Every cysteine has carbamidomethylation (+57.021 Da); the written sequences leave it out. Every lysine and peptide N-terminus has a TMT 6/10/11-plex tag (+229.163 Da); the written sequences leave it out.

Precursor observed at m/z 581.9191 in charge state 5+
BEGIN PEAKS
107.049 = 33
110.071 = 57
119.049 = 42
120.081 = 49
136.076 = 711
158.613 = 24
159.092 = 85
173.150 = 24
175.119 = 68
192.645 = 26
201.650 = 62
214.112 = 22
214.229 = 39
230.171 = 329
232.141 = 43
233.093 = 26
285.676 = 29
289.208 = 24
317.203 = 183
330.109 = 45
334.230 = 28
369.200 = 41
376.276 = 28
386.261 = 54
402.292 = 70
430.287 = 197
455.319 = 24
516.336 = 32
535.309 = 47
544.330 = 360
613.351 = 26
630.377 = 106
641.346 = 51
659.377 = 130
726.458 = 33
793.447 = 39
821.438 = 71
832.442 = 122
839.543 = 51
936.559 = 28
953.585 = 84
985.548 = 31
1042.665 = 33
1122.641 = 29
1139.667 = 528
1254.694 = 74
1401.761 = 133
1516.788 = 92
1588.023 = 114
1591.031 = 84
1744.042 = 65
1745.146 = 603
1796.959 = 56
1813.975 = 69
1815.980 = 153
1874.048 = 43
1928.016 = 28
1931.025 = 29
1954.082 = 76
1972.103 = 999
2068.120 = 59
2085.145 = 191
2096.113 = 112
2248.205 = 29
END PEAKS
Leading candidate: SINNYNPKDFDWNLKHGR
Reliability: confident
Alternatives: none
Explained intensity: 56%; Organism: Homo sapiens; Neutral mass: 2904.559 Da; Stretches of unproven order: N6-P7
Assigned peaks: 175.119 -> y1, 232.141 -> y2, 369.200 -> y3, 726.458 -> y4, 839.543 -> y5, 953.585 -> y6, 1139.667 -> y7, 1254.694 -> y8, 1401.761 -> y9, 1516.788 -> y10, 1874.048 -> y11, 2085.145 -> y13, 2248.205 -> y14, 317.203 -> b1, 430.287 -> b2, 544.330 -> b3, 821.438 -> b5, 936.559 -> y6-NH3, 1122.641 -> y7-NH3, 1954.082 -> y12-NH3, 2068.120 -> y13-NH3, 641.346 -> b4-NH3, 289.208 -> a1, 402.292 -> a2, 516.336 -> a3, 793.447 -> a5, 455.319 -> int. PK, 832.442 -> int. PKDFD, 110.071 -> imm(H), 120.081 -> imm(F), 136.076 -> imm(Y), 159.092 -> imm(W), 230.171 -> cleaved tag

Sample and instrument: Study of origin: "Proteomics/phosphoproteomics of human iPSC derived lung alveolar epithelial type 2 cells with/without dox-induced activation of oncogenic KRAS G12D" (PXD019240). Organism(s): Homo sapiens. Conditions of this sample: strain: iPSC line with NKX2-1 GFP and SFTPC tdTomato reporters; material: iPSC-derived alveolar epithelial type 2 cells; genotype: doxycycline-inducible KRAS G12D in AAVS1; extract: whole proteome; tmt mix: doxycycline vs vehicle. Digestion enzyme: trypsin. Instrument | Q Exactive HF-X. Fragment m/z values are singly charged equivalents where a charge could be assigned, and as recorded otherwise.